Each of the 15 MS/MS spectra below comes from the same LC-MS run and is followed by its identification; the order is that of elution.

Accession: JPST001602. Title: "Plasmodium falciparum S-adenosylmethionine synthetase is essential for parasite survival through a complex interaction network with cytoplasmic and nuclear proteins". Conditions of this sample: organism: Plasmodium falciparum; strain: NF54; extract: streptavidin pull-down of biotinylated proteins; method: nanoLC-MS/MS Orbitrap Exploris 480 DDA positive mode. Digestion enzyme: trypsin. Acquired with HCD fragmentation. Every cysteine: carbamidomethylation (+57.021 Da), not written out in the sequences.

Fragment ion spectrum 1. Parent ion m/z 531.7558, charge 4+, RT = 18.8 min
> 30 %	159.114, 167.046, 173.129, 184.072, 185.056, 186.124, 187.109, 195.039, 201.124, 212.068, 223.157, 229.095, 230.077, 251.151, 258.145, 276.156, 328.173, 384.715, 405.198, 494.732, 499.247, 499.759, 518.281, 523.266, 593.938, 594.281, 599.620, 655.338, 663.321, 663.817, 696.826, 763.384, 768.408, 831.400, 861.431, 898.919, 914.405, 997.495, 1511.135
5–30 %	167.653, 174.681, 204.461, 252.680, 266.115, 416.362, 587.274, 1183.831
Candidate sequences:
  NNVDNNKDNVNDLHIEEK: very strong
Elemental formula: C86H138N28O35
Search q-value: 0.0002
Observed mass: 2122.994 Da
Stretches of unproven order: D4-N5, N6-K7, N9-V10, N11-D12, E17-K18
Interpreted peaks:
276.16: y2+
405.20: y3+
518.28: y4+
655.34: y5+
328.17: y5++
384.72: y6++
997.50: y8+
499.25: y8++
663.32: y11++
523.27: y13+++
898.92: y15++
599.62: y15+++
229.10: b2+
914.41: b8+
258.15: y2-H2O+
212.07: b2-NH3+
223.16: internal-LH-CO
230.08: internal-DN
251.15: internal-LH
663.82: y11++ iso1

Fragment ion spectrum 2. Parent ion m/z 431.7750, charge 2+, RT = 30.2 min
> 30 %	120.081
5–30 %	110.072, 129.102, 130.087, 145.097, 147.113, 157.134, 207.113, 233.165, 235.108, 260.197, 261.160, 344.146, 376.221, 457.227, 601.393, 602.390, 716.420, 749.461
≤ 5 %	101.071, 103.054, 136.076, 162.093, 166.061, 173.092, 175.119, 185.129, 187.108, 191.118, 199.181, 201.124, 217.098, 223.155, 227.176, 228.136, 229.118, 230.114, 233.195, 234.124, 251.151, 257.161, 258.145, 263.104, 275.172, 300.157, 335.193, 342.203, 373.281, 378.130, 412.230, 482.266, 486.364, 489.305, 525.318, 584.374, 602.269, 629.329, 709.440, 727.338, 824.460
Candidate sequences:
  IFLLTQK: very strong
Elemental formula: C42H71N9O10
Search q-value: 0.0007
Observed mass: 861.535 Da
Stretches of unproven order: none
Interpreted peaks:
147.11: y1+
275.17: y2+
376.22: y3+
489.31: y4+
602.39: y5+
749.46: y6+
261.16: b2+
129.10: y1-H2O+
130.09: y1-NH3+
257.16: y2-H2O+
258.15: y2-NH3+
584.37: y5-H2O+
233.17: a2+
199.18: internal-LL-CO
227.18: internal-LL
230.11: internal-TQ
101.07: immonium Q
120.08: immonium F
Probably mixed in: FDDLLIK/2 at m/z 432.25, with y2+ 260.20, b2+ 263.10, y3+ 373.28, b3+ 378.13, y4+ 486.36, y5+ 601.39, y6+ 716.42

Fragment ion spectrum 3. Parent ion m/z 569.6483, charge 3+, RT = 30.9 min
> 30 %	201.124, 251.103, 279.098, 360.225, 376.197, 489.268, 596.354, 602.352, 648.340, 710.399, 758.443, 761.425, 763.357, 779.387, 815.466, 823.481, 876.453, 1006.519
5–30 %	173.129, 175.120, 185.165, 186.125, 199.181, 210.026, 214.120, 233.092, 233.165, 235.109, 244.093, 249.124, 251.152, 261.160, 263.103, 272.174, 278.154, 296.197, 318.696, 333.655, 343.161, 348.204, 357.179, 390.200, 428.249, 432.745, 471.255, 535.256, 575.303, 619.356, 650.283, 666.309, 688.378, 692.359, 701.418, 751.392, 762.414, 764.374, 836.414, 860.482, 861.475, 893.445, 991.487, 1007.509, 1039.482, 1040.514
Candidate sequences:
  LPIHSACLGGVLENVK: very strong
Elemental formula: C75H127N21O22S
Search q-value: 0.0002
Observed mass: 1705.923 Da
Stretches of unproven order: L1-I3, H4-A6, N14-K16
Interpreted peaks:
360.23: y3+
489.27: y4+
602.35: y5+
701.42: y6+
758.44: y7+
815.47: y8+
692.36: y13++
619.36: b6+
779.39: b7+
390.20: b7++
1006.52: b10+
471.26: y4-H2O+
751.39: a7+
214.12: internal-GGV
343.16: internal-ENV
348.20: internal-PIH
357.18: internal-LEN

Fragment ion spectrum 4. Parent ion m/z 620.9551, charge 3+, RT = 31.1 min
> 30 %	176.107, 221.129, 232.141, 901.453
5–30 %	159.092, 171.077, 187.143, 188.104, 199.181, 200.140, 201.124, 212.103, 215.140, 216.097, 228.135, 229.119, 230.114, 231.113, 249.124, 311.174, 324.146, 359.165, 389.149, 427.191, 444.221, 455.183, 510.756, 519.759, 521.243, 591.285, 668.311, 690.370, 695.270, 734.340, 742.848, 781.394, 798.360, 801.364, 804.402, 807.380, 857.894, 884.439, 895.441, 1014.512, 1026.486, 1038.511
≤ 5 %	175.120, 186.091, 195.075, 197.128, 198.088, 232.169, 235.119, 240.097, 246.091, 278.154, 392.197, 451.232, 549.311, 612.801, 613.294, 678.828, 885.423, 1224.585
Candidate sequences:
  FTQEMWHPNVFPDGR: very strong
Elemental formula: C85H117N23O23S
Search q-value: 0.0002
Observed mass: 1859.843 Da
Stretches of unproven order: F1-T2, E4-M5, N9-V10, P12-D13
Interpreted peaks:
175.12: y1+
232.14: y2+
444.22: y4+
591.29: y5+
804.40: y7+
901.45: y8+
451.23: y8++
1038.51: y9+
519.76: y9++
1224.59: y10+
612.80: y10++
742.85: y12++
249.12: b2+
427.19: y4-NH3+
884.44: y8-NH3+
510.76: y9-H2O++
734.34: y12-NH3++
798.36: y13-NH3++
231.11: b2-H2O+
359.17: b3-H2O+
221.13: a2+
212.10: internal-PN
230.11: internal-TQ
235.12: internal-HP
311.17: internal-PNV
324.15: internal-WH
389.15: internal-QEM
455.18: internal-MWH
159.09: immonium W

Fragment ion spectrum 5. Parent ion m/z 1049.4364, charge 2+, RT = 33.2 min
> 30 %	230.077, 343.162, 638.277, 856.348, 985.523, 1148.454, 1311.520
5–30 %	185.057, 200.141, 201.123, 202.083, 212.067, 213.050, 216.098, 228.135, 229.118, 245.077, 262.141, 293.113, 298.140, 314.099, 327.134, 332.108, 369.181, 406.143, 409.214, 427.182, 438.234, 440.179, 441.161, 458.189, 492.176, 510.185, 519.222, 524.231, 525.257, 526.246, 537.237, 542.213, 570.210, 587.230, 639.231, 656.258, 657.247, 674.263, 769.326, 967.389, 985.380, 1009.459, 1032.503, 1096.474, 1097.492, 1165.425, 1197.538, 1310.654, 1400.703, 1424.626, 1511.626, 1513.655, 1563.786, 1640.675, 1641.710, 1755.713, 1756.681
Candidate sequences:
  DNLDESIYYESMNDFDK: very strong
Elemental formula: C90H128N20O36S
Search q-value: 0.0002
Observed mass: 2096.858 Da
Stretches of unproven order: D1-N2, D16-K17
Interpreted peaks:
262.14: y2+
409.21: y3+
524.23: y4+
638.28: y5+
769.33: y6+
856.35: y7+
985.38: y8+
1148.45: y9+
1311.52: y10+
656.26: y10++
1424.63: y11+
1511.63: y12+
1640.68: y13+
1755.71: y14+
230.08: b2+
343.16: b3+
458.19: b4+
587.23: b5+
674.26: b6+
967.39: y8-H2O+
212.07: b2-H2O+
213.05: b2-NH3+
440.18: b4-H2O+
441.16: b4-NH3+
570.21: b5-NH3+
657.25: b6-NH3+
202.08: a2+
200.14: internal-NL-CO
201.12: internal-SI
228.14: internal-NL
229.12: internal-LD
245.08: internal-DE
293.11: internal-YE
314.10: internal-DES-H2O
327.13: internal-YY
332.11: internal-DES
492.18: internal-NDFD

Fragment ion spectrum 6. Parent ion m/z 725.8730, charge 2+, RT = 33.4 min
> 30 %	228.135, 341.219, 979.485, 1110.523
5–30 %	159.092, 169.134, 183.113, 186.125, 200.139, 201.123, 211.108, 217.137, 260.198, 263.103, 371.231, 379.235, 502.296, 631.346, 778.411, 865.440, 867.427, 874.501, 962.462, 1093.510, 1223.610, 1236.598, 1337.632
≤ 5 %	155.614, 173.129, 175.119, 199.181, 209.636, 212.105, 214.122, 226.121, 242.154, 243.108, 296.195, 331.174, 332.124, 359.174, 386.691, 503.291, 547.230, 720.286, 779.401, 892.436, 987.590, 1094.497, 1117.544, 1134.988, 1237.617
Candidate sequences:
  INLMNSFENQIK: very strong
Elemental formula: C63H103N17O20S
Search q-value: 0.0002
Observed mass: 1449.731 Da
Stretches of unproven order: I1-N2, N9-Q10, I11-K12
Interpreted peaks:
260.20: y2+
502.30: y4+
631.35: y5+
778.41: y6+
865.44: y7+
979.49: y8+
1110.52: y9+
1223.61: y10+
228.14: b2+
341.22: b3+
371.23: y3-NH3+
962.46: y8-NH3+
1093.51: y9-NH3+
211.11: b2-NH3+
200.14: a2+
243.11: internal-NQ
359.17: internal-NLM

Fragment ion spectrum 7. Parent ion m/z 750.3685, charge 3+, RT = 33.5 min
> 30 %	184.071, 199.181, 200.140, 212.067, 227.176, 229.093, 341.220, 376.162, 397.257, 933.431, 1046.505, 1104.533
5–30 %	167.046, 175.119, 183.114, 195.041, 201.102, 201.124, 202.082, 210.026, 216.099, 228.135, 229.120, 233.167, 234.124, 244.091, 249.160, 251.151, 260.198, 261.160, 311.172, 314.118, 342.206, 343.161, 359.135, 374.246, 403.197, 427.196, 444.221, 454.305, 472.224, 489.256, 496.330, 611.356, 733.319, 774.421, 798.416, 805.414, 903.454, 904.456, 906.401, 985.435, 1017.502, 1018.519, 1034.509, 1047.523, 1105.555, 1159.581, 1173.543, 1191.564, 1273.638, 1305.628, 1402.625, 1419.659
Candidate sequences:
  NNFLLDINNSSNEYDVHLK: very strong
Elemental formula: C98H149N27O34
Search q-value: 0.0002
Observed mass: 2248.084 Da
Stretches of unproven order: L4-I7, L18-K19
Interpreted peaks:
260.20: y2+
397.26: y3+
496.33: y4+
611.36: y5+
774.42: y6+
903.45: y7+
1017.50: y8+
1104.53: y9+
1191.56: y10+
1305.63: y11+
1419.66: y12+
229.09: b2+
376.16: b3+
1173.54: y10-H2O+
1402.63: y12-NH3+
212.07: b2-NH3+
359.14: b3-NH3+
472.22: b4-NH3+
343.16: internal-DIN
374.25: internal-FLL

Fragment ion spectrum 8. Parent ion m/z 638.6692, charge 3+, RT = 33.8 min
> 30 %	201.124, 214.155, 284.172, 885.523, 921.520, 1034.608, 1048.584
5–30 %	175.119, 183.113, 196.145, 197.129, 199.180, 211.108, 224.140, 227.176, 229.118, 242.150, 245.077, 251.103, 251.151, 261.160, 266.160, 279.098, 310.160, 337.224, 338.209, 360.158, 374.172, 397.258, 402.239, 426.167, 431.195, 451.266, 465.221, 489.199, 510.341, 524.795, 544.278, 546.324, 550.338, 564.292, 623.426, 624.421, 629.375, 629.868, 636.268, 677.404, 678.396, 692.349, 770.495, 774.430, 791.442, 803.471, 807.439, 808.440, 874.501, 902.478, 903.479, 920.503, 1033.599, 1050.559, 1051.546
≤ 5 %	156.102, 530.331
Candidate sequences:
  HNNVVQYGQAPFDALLK: strong
Elemental formula: C87H132N24O25
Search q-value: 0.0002
Observed mass: 1912.986 Da
Stretches of unproven order: H1-V4, Y7-Q9, P11-K17
Interpreted peaks:
803.47: y7+
402.24: y7++
874.50: y8+
465.22: b4+
564.29: b5+
692.35: b6+
Probably mixed in: EVYDFILLHK/2 at m/z 638.85, with b2+ 229.12, y2+ 284.17, y3+ 397.26, y4+ 510.34, y5+ 623.43, y6+ 770.50, y7+ 885.52, y8+ 1048.58

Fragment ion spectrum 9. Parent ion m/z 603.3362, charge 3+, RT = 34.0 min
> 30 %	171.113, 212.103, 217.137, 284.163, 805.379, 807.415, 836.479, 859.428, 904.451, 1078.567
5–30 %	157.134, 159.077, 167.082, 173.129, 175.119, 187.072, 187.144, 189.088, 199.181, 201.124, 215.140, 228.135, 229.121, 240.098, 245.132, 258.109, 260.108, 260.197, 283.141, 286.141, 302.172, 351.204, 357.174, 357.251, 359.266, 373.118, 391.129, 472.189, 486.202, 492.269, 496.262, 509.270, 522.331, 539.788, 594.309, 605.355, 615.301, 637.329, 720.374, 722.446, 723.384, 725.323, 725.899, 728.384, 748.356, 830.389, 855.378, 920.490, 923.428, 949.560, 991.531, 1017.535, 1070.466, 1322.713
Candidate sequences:
  MIIKEEDLNSLYVLK: very strong
Elemental formula: C82H138N18O25S
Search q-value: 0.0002
Observed mass: 1806.987 Da
Stretches of unproven order: M1-I2, K4-D7, S10-L11, L14-K15
Interpreted peaks:
260.20: y2+
359.27: y3+
522.33: y4+
722.45: y6+
836.48: y7+
949.56: y8+
725.90: y12++
245.13: b2+
859.43: b7+
217.14: a2+
Probably mixed in: VADALTNAVAHVDDM(ox)PNALSALSDLHAHK/5 at m/z 603.30, with b2+ 171.11, b3+ 286.14, y4+ 492.27, y5+ 605.36, y7+ 807.42, y9+ 991.53, y10+ 1078.57

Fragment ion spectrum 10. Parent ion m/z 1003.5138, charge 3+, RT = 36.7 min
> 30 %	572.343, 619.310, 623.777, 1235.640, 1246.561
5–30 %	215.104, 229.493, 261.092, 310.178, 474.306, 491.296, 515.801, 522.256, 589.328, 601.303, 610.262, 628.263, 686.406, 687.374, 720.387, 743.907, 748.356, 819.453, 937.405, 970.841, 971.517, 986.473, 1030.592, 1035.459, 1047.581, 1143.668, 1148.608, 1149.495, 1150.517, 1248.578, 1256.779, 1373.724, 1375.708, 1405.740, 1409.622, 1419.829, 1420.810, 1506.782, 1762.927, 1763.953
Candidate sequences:
  DVEPPPAKPLSLELLYPNGTEEPPDYK: strong
Elemental formula: C138H210N30O45
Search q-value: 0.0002
Observed mass: 3007.520 Da
Stretches of unproven order: D1-V2, E3-E13, G19-E21, P24-D25, Y26-K27
Interpreted peaks:
310.18: y2+
522.26: y4+
619.31: y5+
748.36: y6+
1035.46: y9+
1149.50: y10+
1246.56: y11+
623.78: y11++
1409.62: y12+
215.10: b2+
1373.72: b13+
687.37: b13++
743.91: b14++
601.30: y5-H2O+
1235.64: b23-NH3++
491.30: internal-PPPAK

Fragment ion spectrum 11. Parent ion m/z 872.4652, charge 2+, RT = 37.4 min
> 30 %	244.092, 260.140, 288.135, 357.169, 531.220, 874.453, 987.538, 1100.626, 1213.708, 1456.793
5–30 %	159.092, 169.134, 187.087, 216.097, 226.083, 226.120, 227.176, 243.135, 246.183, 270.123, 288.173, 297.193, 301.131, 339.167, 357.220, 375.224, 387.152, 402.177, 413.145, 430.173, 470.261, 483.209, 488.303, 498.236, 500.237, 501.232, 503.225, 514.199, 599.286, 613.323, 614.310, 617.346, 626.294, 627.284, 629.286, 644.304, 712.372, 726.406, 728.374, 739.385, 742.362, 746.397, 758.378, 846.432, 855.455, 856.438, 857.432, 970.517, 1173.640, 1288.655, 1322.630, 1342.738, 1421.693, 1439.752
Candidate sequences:
  TWNELLLQEEIEVK: very strong
Elemental formula: C79H126N18O26
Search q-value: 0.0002
Observed mass: 1742.916 Da
Stretches of unproven order: T1-W2, V13-K14
Interpreted peaks:
246.18: y2+
375.22: y3+
488.30: y4+
617.35: y5+
746.40: y6+
874.45: y7+
987.54: y8+
1100.63: y9+
1213.71: y10+
1342.74: y11+
1456.79: y12+
288.14: b2+
402.18: b3+
531.22: b4+
644.30: b5+
728.37: y6-H2O+
856.44: y7-H2O+
857.43: y7-NH3+
970.52: y8-NH3+
1439.75: y12-NH3+
270.12: b2-H2O+
514.20: b4-NH3+
626.29: b5-H2O+
627.28: b5-NH3+
739.39: b6-H2O+
260.14: a2+
503.23: a4+
216.10: internal-NE-CO
226.08: internal-NE-H2O
227.18: internal-LL
243.14: internal-EL
244.09: internal-NE
301.13: internal-WN
387.15: internal-QEE
430.17: internal-WNE
470.26: internal-NELL
500.24: internal-LQEE
159.09: immonium W

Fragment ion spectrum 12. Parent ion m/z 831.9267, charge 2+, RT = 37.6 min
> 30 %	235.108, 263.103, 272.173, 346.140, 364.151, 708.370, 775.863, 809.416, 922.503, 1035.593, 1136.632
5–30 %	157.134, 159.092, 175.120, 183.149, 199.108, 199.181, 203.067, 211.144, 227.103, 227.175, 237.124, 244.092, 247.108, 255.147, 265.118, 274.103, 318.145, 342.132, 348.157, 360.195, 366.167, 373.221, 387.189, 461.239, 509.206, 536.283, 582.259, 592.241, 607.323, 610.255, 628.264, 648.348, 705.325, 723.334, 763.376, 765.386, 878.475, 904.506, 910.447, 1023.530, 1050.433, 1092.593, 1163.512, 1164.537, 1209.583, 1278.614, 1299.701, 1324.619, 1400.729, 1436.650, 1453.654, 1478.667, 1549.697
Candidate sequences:
  DFTYTLLTTAYTPR: very strong
Elemental formula: C77H115N17O24
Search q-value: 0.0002
Observed mass: 1661.839 Da
Stretches of unproven order: D1-F2
Interpreted peaks:
175.12: y1+
272.17: y2+
373.22: y3+
536.28: y4+
607.32: y5+
708.37: y6+
809.42: y7+
922.50: y8+
1035.59: y9+
1136.63: y10+
1299.70: y11+
263.10: b2+
364.15: b3+
628.26: b5+
255.15: y2-NH3+
346.14: b3-H2O+
509.21: b4-H2O+
610.26: b5-H2O+
723.33: b6-H2O+
235.11: a2+
199.11: internal-TP
199.18: internal-LL-CO
227.18: internal-LL
237.12: internal-TY-CO
247.11: internal-TY-H2O
265.12: internal-TY
348.16: internal-TYT-H2O
366.17: internal-TYT

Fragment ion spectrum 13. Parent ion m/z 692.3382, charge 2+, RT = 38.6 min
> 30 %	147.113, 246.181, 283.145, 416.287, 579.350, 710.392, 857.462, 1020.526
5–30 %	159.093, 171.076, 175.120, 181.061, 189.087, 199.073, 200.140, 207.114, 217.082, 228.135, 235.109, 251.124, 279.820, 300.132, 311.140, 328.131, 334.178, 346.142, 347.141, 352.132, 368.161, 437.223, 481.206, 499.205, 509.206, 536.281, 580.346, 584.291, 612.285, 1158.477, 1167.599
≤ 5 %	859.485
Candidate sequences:
  ESFYFMYGIVK: very strong
Elemental formula: C68H94N12O17S
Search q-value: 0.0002
Observed mass: 1382.662 Da
Stretches of unproven order: E1-S2, G8-I9
Interpreted peaks:
147.11: y1+
246.18: y2+
416.29: y4+
579.35: y5+
710.39: y6+
857.46: y7+
1020.53: y8+
1167.60: y9+
217.08: b2+
199.07: b2-H2O+
346.14: b3-H2O+
509.21: b4-H2O+
189.09: a2+
207.11: internal-SF-CO
235.11: internal-SF
283.15: internal-FY-CO
311.14: internal-FY
334.18: internal-YGI
352.13: internal-MYG
499.21: internal-FMYG

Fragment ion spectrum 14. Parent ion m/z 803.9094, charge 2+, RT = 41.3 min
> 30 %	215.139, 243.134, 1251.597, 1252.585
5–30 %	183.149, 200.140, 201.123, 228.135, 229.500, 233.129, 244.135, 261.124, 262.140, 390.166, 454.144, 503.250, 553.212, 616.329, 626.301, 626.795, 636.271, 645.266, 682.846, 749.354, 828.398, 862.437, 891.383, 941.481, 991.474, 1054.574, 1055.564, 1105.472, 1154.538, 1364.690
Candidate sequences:
  LELPYELLCDVDK: very strong
Elemental formula: C72H115N15O24S
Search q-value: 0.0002
Observed mass: 1605.804 Da
Stretches of unproven order: L1-E2, C9-V11, D12-K13
Interpreted peaks:
262.14: y2+
636.27: y5+
749.35: y6+
862.44: y7+
991.47: y8+
1154.54: y9+
1251.60: y10+
626.30: y10++
1364.69: y11+
682.85: y11++
243.13: b2+
616.33: b5+
215.14: a2+
233.13: internal-PY-CO
261.12: internal-PY
390.17: internal-PYE
503.25: internal-ELPY

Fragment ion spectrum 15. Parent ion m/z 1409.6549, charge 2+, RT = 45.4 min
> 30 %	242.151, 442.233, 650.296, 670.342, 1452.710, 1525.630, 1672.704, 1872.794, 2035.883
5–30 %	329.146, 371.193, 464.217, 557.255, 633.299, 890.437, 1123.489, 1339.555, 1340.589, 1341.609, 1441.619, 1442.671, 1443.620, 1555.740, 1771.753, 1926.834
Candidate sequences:
  LQEALDLYTVFGETDACELWMGEK: very strong
Elemental formula: C125H188N28O42S2
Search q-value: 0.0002
Observed mass: 2817.295 Da
Stretches of unproven order: L1-Q2, L5-D6, G12-E13, T14-D15, A16-L19, M21-K24
Interpreted peaks:
464.22: y4+
650.30: y5+
1123.49: y9+
1339.56: y11+
1525.63: y13+
1672.70: y14+
1771.75: y15+
1872.79: y16+
2035.88: y17+
242.15: b2+
371.19: b3+
442.23: b4+
670.34: b6+
329.15: internal-QEA